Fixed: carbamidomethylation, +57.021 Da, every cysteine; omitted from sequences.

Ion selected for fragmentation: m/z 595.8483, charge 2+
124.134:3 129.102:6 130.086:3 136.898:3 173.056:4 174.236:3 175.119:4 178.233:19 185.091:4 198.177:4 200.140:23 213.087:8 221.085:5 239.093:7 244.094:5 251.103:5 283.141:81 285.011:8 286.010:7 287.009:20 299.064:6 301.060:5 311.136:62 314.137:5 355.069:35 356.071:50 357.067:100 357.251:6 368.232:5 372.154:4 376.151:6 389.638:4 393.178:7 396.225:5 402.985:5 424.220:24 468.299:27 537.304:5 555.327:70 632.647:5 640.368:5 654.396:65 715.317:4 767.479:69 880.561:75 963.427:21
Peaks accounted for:
y1+ +R: 175.119
y4+ +PPV: 468.299
y5+ +S: 555.327
y6+ +V: 654.396
y7+ +L: 767.479
y8+ +I: 880.561
b4+: 311.136
b5+ +I: 424.220
b6+ +L: 537.304
a4+: 283.141
a5+: 396.225
int. SP: 185.091
Suggested sequence: GD[-18.0106]GVILVSPPVR
Assignment confidence: medium
Competing matches: none
Neutral mass: 1189.682 Da

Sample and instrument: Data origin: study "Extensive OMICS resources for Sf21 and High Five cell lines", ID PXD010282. The study covers Spodoptera frugiperda and Trichoplusia ni. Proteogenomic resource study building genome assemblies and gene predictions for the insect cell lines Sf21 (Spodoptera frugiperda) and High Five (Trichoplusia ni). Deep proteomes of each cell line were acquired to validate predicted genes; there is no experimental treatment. Sample conditions: strain: High Five; material: cells; extract: tryptic peptides, high pH reversed-phase prefractionated; method: MaxQuant Andromeda peak list, HCD FTMS. Proteins were subjected to digestion with trypsin. The peak lists were processed by MaxQuant, which moves fragments of known charge to their 1+ m/z.